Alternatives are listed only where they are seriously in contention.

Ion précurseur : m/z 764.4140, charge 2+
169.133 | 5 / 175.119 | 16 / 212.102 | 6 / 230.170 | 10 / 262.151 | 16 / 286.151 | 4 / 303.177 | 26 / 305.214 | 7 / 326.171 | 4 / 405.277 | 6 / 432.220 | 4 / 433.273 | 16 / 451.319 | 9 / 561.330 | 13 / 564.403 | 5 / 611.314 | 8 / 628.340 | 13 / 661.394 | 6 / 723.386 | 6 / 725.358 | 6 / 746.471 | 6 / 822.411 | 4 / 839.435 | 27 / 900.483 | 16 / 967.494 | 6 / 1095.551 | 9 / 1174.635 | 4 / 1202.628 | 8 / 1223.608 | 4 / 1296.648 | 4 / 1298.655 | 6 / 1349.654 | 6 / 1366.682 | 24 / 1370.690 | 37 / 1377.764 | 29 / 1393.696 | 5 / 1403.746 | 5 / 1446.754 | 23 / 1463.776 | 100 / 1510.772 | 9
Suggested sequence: (tmtpro)-QQQPNPVEQR
Reliability: 0.99
Not ruled out: none in contention
Elemental formula: C58[13C]7H107N19[15N]2O21
Precursor mass error: +0.6 ppm
Matched intensity: 37%
From protein: Myotubularin (Mtm1, Q9Z2C5)
Organism: Mus musculus
Precursor neutral mass: 1526.813 Da
Stretches of unproven order: P4-N5, P6-V7
Fragment assignments:
mz,ion
175.119,y1
303.177,y2
432.220,y3
628.340,y5
839.435,y7
967.494,y8
1095.551,y9
433.273,b1
561.330,b2
900.483,b5
286.151,y2-NH3
611.314,y5-NH3
725.358,y6-NH3
822.411,y7-NH3
405.277,a1
661.394,a3
326.171,int. PVE
305.214,intact tag

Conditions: The sample is from Mus musculus. Conditions of this sample: strain: C57BL/6J; genotype: wild type; mixed in run: ages 6, 15, 24 and 30 months. Enzyme: trypsin. These spectra were measured on Orbitrap Fusion Lumos.